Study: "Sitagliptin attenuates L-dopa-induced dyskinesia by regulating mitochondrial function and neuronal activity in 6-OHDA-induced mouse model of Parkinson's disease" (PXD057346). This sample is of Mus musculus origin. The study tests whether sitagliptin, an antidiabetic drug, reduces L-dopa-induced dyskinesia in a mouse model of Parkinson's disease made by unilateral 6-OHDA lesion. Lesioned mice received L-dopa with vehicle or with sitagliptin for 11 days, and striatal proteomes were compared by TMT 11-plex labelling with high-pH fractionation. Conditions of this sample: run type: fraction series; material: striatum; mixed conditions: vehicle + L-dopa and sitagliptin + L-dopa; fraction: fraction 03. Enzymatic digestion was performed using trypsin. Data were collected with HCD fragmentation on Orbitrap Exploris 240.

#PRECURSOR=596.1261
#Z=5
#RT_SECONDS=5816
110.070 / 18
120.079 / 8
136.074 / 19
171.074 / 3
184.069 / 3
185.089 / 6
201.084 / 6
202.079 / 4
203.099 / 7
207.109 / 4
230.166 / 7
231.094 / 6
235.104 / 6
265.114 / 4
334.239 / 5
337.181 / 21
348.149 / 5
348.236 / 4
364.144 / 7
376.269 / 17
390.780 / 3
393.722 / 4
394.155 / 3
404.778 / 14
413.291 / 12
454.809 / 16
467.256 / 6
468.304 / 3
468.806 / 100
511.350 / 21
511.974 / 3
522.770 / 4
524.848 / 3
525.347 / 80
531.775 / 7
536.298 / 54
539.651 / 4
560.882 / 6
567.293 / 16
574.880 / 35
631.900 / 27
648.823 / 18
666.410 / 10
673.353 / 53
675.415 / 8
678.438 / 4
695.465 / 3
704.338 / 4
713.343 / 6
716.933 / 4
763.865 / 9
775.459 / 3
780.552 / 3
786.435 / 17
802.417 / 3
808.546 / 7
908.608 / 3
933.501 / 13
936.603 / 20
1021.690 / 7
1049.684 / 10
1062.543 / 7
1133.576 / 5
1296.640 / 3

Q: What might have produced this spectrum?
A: [TMT6plex]-RPLVLQLVNSTTEYAEFLHC[Carbamidomethyl]K[TMT6plex], high

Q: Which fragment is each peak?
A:
mz,ion
110.070,imm(H)
120.079,imm(F)
136.074,imm(Y)
184.069,internal-NS-H2O
185.089,internal-TT-H2O
201.084,internal-AE
202.079,internal-NS
203.099,internal-TT
207.109,internal-YA-CO
230.166,tag ion
231.094,internal-TE
235.104,internal-YA
337.181,y3^2
348.149,internal-AEF
348.236,b4^2
364.144,internal-EYA
376.269,y1
393.722,y4^2
394.155,internal-TEY
404.778,b5^2
467.256,y5^2
468.806,b6^2
522.770,y6-H2O^2
525.347,b7^2
531.775,y6^2
536.298,y2
567.293,y7^2
574.880,b8^2
631.900,b9^2
648.823,y8^2
666.410,b10-H2O^2
673.353,y3
675.415,b10^2
678.438,b4-NH3
695.465,b4
704.338,y9-H2O^2
713.343,y9^2
716.933,b11-H2O^2
763.865,y10^2
780.552,a5
786.435,y4
808.546,b5
908.608,a6
933.501,y5
936.603,b6
1021.690,a7
1049.684,b7
1062.543,y6
1133.576,y7
1296.640,y8

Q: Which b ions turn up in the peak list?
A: b4, b5, b6, b7, b8, b9 and b10.